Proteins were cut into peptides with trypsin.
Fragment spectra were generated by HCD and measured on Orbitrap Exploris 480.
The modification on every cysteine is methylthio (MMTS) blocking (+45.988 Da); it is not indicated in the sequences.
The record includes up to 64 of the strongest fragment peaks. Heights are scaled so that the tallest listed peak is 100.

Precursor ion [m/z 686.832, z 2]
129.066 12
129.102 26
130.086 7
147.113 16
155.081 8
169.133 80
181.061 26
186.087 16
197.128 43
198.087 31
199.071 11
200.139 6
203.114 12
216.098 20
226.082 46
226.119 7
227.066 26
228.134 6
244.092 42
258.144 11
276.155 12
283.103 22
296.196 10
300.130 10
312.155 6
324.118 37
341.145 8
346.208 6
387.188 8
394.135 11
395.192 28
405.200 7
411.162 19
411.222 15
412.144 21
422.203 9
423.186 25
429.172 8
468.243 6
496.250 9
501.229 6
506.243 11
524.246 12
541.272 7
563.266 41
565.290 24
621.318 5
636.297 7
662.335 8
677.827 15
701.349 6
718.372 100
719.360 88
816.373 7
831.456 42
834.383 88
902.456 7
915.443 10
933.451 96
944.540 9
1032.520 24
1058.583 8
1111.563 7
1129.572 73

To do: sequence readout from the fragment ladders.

The precursor at m/z 686.832 with charge 2+ has a neutral mass of 1371.649 Da.

Reading from the C-terminal end, the y series starts at water plus a proton (19.018):
y1 147.113: +128.095 = K
y2 276.155: +129.042 = E
y3 405.200: +129.045 = E
y4 506.243: +101.043 = T
y5 563.266: +57.023 = G
y6 662.335: +99.069 = V
y7 719.360: +57.025 = G
y8 834.383: +115.023 = D
y9 933.451: +99.068 = V
y10 1032.520: +99.069 = V
y11 1129.572: +97.052 = P
From the last y ion to the whole peptide (MH+): 243.08 = a gap, perhaps D + Q, or E + N, or G + W

Start at 1.007 (a proton) and follow the b series from the N-terminus:
b2 244.092: +243.085 = a gap, perhaps D + Q, or E + N, or G + W
b3 341.145: +97.053 = P

These singly charged ions give only part of the sequence: <gap 243.085>PVVDGVGTEEK.

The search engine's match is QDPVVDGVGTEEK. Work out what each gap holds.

243.085 Da is QD, whose residues add up to 243.086.
Peptide mass: 1371.652 Da (calculated).

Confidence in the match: 99%
Peak annotations:
y1-H2O: 129.10
y1-NH3: 130.09
y1: 147.11
PV-CO internal: 169.13
PV internal: 197.13
a2: 216.10
b2-H2O: 226.08
b2-NH3: 227.07
b2: 244.09
y2-H2O: 258.14
y2: 276.16
PVV internal: 296.20
DPV internal: 312.16
b3-NH3: 324.12
b3: 341.15
y3-H2O: 387.19
y3: 405.20
DPVV internal: 411.22
b4-H2O: 422.20
b4-NH3: 423.19
PVVDG internal: 468.24
y4: 506.24
y5: 563.27
y11^2: 565.29
b6-H2O: 636.30
y6: 662.34
precursor-H2O^2: 677.83
y7-H2O: 701.35
y7: 719.36
y8-H2O: 816.37
y8: 834.38
y9-H2O: 915.44
y9: 933.45
y10: 1032.52
y11-H2O: 1111.56
y11: 1129.57
Another precursor seems to contribute: GAGQNIIPSSTGAAK, 2+, precursor 686.36. Ions: b2 129.07, b3 186.09, y4 346.21, b6 541.27, y7 621.32, y8 718.37, y9 831.46, y10 944.54, y11 1058.58